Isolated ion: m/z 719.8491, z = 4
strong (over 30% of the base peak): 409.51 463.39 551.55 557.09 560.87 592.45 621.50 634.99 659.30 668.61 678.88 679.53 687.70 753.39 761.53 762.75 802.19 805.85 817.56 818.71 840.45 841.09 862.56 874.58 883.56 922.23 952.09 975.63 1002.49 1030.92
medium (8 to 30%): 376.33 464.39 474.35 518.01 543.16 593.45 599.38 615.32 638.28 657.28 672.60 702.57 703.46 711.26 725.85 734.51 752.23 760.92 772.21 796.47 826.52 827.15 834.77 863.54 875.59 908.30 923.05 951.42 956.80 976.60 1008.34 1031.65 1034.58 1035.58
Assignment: [TMT6plex]-EDFLQLHEDWHYC[Carbamidomethyl]GPQESK[TMT6plex] [0.99]
Modifications: a TMT 6/10/11-plex tag on the N-terminus, carbamidomethylation on C13 and a TMT 6/10/11-plex tag on K19
Elemental formula: C123[13C]8H188N30[15N]2O39S
Monoisotopic mass: 2875.3641 Da
Mass error: +1.1 ppm
Share of listed intensity explained: 50%
Cleavages seen: 15 of 18
Protein match: Ribonucleases P/MRP protein subunit POP1 (POP1, Q99575)
Taxon: Homo sapiens
Annotation: 376.33 is y1 | 463.39 is y2 | 592.45 is y3 | 817.56 is y5 | 409.51 is y5^2 | 874.58 is y6 | 1034.58 is y7 | 518.01 is y7^2 | 599.38 is y8^2 | 760.92 is y10^2 | 818.71 is y11^2 | 951.42 is y13^2 | 634.99 is y13^3 | 1008.34 is y14^2 | 474.35 is b2 | 734.51 is b4 | 862.56 is b5 | 975.63 is b6 | 557.09 is b7^2 | 678.88 is b9^2 | 772.21 is b10^2 | 922.23 is b12^2 | 1030.92 is b14^2 | 687.70 is b14^3 | 703.46 is y4-NH3 | 621.50 is b8^2 or b3 | 840.45 is b11^2 or y18^3 | 464.39 is y2+i | 593.45 is y3+i | 863.54 is b5+i | 875.59 is y6+i | 976.60 is b6+i | 1035.58 is y7+i

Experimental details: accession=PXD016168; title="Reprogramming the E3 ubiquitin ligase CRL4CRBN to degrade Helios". Source organism: Homo sapiens. Proteins were proteolysed with trypsin. The instrument in this experiment was Orbitrap Fusion Lumos; ions were fragmented by CID. Fragment masses are of low resolution, good to about 0.5 m/z.